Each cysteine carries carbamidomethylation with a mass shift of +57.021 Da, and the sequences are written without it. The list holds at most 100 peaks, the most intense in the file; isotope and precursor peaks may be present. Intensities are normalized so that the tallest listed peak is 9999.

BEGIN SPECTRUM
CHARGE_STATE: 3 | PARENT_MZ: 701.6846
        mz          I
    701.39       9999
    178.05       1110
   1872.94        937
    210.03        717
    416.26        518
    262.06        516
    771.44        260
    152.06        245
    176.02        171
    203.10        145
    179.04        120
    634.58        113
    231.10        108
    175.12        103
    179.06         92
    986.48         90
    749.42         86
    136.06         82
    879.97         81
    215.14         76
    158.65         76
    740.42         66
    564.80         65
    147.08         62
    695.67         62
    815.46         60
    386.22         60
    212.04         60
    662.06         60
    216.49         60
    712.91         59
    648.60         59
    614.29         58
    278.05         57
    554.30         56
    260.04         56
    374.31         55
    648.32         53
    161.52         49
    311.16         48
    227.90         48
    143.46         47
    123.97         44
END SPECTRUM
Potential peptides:
* TEDEMGLRVAETPESVIAR (confidence 0.60)
* another sequence or form (confidence 0.40)
Peak identities: 175.12 (y(1)), 203.10 (a(2)), 231.10 (b(2)), 386.22 (y(7)^2+), 695.67 (precursor-H2O^3+), 740.42 (y(14)-H2O^2+), 749.42 (y(14)^2+), 771.44 (y(7)), 1872.94 (y(17))

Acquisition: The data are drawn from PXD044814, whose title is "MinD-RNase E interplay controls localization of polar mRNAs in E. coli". Taxonomy: Escherichia coli. Recorded for this sample: strain: chi1488 (minicell-producing); material: minicells (cell poles); extract: anti-GFP pull-down of MS2-GFP-bound RNA, on-bead tryptic digest. Protease for the digest: trypsin. The instrument in this experiment was Q Exactive Plus. Where isotope peaks gave a fragment's charge, it was converted to its singly charged m/z.